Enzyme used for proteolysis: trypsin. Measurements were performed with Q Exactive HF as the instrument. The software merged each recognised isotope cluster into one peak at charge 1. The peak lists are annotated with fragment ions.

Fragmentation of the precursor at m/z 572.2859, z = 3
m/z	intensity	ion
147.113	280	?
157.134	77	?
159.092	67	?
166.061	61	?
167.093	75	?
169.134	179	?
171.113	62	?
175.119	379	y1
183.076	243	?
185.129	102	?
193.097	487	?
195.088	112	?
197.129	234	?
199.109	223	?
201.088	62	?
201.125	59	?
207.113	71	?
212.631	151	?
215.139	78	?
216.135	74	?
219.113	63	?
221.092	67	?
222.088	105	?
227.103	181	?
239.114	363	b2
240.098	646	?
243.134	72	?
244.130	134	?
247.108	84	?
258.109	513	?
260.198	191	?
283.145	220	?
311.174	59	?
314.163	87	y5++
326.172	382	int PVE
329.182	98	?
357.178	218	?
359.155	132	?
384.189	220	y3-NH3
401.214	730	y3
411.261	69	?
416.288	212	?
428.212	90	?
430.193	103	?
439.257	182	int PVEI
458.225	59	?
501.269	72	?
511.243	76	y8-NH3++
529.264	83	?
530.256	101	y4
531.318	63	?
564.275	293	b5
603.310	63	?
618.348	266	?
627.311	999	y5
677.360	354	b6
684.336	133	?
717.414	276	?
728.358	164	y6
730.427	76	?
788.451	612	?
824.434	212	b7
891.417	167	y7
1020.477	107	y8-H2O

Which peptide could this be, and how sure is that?
THPVEIFYTPEPER
Reliability: 0.99

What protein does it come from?
ATP-dependent RNA helicase DHX15 (DHX15, O43143), residues 316 to 329.

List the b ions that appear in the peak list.
b2, b5, b6 and b7.